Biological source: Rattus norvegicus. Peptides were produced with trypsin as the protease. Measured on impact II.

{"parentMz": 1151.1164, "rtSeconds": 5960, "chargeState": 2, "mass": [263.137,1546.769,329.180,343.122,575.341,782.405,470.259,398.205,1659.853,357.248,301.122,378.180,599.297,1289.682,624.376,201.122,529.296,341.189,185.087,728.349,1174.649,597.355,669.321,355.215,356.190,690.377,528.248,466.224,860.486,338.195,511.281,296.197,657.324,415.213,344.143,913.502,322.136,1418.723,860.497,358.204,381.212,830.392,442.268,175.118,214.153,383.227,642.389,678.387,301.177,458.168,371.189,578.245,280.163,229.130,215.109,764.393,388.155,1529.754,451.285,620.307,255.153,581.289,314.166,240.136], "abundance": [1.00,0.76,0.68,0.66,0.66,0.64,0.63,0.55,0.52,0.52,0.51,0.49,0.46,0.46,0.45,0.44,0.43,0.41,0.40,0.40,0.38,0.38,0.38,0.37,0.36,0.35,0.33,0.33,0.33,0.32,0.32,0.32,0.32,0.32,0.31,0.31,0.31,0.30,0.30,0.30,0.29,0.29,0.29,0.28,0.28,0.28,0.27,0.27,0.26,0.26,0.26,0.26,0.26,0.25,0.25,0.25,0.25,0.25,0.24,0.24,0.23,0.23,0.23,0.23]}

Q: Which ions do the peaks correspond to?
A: y1+ = 175.118; b2+ = 201.122; b3-H2O+ = 296.197; int(LSQ) = 329.180; y3-NH3+ = 358.204; int(LQE) = 371.189; b4-H2O+ = 383.227; int(LSQL) = 442.268; b5-H2O+ = 511.281; b5+ = 529.296; y5+ = 575.341; b6-H2O+ = 624.376; b6+ = 642.389; y6+ = 690.377; y8+ = 860.486; y11+ = 1174.649; y12+ = 1289.682; y13+ = 1418.723; y14-NH3+ = 1529.754; y14+ = 1546.769; y15+ = 1659.853

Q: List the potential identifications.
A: ISLSQLLQEDSLNVADLSSLR
Probability: 99%